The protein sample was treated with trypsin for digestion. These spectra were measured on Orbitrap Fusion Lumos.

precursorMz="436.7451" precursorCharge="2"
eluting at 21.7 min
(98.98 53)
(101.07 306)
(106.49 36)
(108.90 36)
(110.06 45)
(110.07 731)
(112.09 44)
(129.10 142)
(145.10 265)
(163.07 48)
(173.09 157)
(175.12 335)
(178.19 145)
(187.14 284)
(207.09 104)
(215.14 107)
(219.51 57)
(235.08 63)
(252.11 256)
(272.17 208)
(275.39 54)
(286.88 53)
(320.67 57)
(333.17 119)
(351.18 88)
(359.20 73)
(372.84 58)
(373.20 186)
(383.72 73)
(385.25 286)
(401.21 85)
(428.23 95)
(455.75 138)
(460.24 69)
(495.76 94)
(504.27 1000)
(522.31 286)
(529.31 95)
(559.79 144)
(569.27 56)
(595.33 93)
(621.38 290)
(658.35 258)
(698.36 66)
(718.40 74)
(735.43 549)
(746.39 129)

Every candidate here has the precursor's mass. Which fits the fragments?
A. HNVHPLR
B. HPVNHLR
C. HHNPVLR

Candidate A: HNVHPLR.

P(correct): 99%
Assignments: 175.12 = y1, 385.25 = y3, 522.31 = y4, 621.38 = y5, 735.43 = y6, 252.11 = b2, 351.18 = b3, 718.40 = y6-NH3, 235.08 = b2-NH3, 333.17 = b3-H2O, 428.23 = prec-NH3^2, 110.07 = Imm-H, 112.09 = Imm-R-NH3